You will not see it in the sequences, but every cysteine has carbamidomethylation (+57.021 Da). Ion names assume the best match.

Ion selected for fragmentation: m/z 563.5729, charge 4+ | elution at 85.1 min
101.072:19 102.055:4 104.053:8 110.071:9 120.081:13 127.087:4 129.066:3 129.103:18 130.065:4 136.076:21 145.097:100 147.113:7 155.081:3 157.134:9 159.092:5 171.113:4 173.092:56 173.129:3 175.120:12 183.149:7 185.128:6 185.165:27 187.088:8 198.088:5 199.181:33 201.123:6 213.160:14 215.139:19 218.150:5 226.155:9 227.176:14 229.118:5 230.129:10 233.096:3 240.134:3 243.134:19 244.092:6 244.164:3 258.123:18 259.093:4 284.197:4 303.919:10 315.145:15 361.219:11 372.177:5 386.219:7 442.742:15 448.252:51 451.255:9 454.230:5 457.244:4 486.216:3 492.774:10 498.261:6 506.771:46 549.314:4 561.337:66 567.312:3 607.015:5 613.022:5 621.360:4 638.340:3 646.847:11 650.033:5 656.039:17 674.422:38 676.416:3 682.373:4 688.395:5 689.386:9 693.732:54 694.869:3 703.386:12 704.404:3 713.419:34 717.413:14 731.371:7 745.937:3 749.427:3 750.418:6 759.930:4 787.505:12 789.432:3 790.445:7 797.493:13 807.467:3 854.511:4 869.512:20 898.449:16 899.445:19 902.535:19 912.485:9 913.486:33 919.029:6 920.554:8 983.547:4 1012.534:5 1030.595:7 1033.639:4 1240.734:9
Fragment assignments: {"175.120": "y1 +R", "361.219": "y3 +SV", "448.252": "y4 +S", "561.337": "y5 +L", "674.422": "y6 +L", "787.505": "y7 +L", "902.535": "y8 +D", "1030.595": "y9 +Q", "1240.734": "y11 +PI", "797.493": "y14++ +PKK", "854.511": "y15++ +N", "919.029": "y16++ +E", "613.022": "y16+++", "983.547": "y17++ +E", "656.039": "y17+++", "693.732": "y18+++ +L", "717.413": "y19+++ +A", "173.092": "b2 +TA", "789.432": "b14++", "155.081": "b2-H2O", "145.097": "a2", "157.134": "internal AL-CO", "173.129": "internal LS-CO", "185.128": "internal AL", "199.181": "internal LL-CO", "201.123": "internal LS", "215.139": "internal LE-CO", "226.155": "internal PK", "227.176": "internal LL", "229.118": "internal DL", "243.134": "internal LE", "244.092": "internal EN", "259.093": "internal EE", "372.177": "internal LEE", "454.230": "internal PIQD", "567.312": "internal PIQDL", "101.072": "imm Q", "102.055": "imm E"}
Candidates: {"TALEENPKKPIQDLLLSSVR": "secure"}
Modifications: none; Formula: C99H171N27O32; Calculated monoisotopic mass: 2250.2583 Da; Mass error: +1.8 ppm; Share of listed intensity explained: 54%; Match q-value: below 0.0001; Protein: Phosducin-like protein 3 (Pdcl3, Q8BVF2); Taxon: Mus musculus; Measured neutral mass: 2250.262 Da; Stretches of unproven order: P7-K9, P10-I11, S18-V19

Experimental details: The sample was taken from Mus musculus. Sample details: genotype: wild type; health: healthy. Proteolysis: trypsin. Mass spectrometer Q Exactive HF-X, fragmentation HCD.